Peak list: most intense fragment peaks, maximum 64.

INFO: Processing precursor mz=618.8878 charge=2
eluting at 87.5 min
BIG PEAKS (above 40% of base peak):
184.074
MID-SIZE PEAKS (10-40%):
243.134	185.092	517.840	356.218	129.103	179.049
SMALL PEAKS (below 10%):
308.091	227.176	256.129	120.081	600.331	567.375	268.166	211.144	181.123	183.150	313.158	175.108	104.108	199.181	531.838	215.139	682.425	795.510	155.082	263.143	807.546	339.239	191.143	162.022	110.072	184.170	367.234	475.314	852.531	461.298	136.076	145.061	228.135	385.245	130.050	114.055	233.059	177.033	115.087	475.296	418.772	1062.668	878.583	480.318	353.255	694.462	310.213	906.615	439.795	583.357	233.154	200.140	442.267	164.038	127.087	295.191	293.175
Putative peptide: (+42.01)-AAAKKAVLGPLVG - very high, 99%
Modified residues: acetylation on the N-terminus
Monoisotopic mass: 1235.7602 Da
Matched intensity: 16%
Peak assignments: 185.092 -> b2; 256.129 -> b3; 175.108 -> y2; 531.838 -> b11++; 682.425 -> b7; 795.510 -> b8; 367.234 -> y4-H2O; 852.531 -> b9; 228.135 -> a3; 385.245 -> y4; 114.055 -> b1; 475.296 -> b10++; 1062.668 -> b11; 583.357 -> b6; 442.267 -> y5

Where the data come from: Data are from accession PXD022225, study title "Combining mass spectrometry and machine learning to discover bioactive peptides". Origin (species): Mus musculus. Conditions of this sample: material: liver; strain: C57BL/KS; genotype: Lepr db/+; health: lean control; time: age 15 weeks. Digestion enzyme: none used. Fragmentation | HCD.